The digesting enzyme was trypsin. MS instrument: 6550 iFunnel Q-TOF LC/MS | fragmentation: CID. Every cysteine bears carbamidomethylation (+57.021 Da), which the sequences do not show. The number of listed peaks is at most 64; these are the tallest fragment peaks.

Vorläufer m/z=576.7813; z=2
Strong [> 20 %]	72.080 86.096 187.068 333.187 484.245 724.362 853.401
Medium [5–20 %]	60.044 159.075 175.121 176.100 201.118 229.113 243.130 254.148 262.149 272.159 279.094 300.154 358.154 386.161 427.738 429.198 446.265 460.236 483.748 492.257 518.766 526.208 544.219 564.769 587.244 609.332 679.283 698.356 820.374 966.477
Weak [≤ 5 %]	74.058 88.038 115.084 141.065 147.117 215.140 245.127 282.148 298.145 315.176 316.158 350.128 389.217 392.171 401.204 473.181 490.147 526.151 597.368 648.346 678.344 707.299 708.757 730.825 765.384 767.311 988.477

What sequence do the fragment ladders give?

The precursor at m/z 576.7813 with charge 2+ has a neutral mass of 1151.548 Da.

y series, C-terminal end first, starting from the mass of water plus a proton (19.018):
y1 175.121: +156.103 = R
y2 262.149: +87.028 = S
y3 333.187: +71.038 = A
y4 446.265: +113.078 = L/I
y5 609.332: +163.067 = Y
y6 724.362: +115.030 = D
y7 853.401: +129.039 = E
y8 966.477: +113.076 = L/I
Subtracting the last y ion from MH+: 186.08 = maybe W, or A + D, or E + G; order not shown

b ions, from the N-terminus, starting at a proton (1.007):
b ion 187.068: +186.061 = maybe W, or A + D, or E + G; order not shown
b ion 300.154: +113.086 = L/I
b ion 429.198: +129.044 = E
b ion 544.219: +115.021 = D
b ion 707.299: +163.080 = Y
b ion 820.374: +113.075 = L/I
The last b ion falls 314.17 short of MH+ minus water, which corresponds to maybe K + W; order not shown

Reading, N- to C-terminus: [186.061]LEDYLASR (unresolved stretches are given as masses). I and L are not distinguished.

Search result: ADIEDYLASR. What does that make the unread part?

186.061 Da is AD, whose residues add up to 186.064.
Peptide mass: 1151.546 Da (calculated).

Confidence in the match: 99%
Fragment matches: 60.044 is imm(S), 86.096 is imm(L/I), 88.038 is imm(D), 159.075 is a2, 175.121 is y1, 187.068 is b2, 245.127 is y2-NH3, 262.149 is y2, 272.159 is a3, 279.094 is int(DY), 282.148 is b3-H2O, 300.154 is b3, 315.176 is y3-H2O, 316.158 is y3-NH3, 333.187 is y3, 401.204 is a4, 429.198 is b4, 446.265 is y4, 483.748 is y8^2, 526.208 is b5-H2O, 544.219 is b5, 609.332 is y5, 707.299 is b6, 724.362 is y6, 820.374 is b7, 853.401 is y7, 966.477 is y8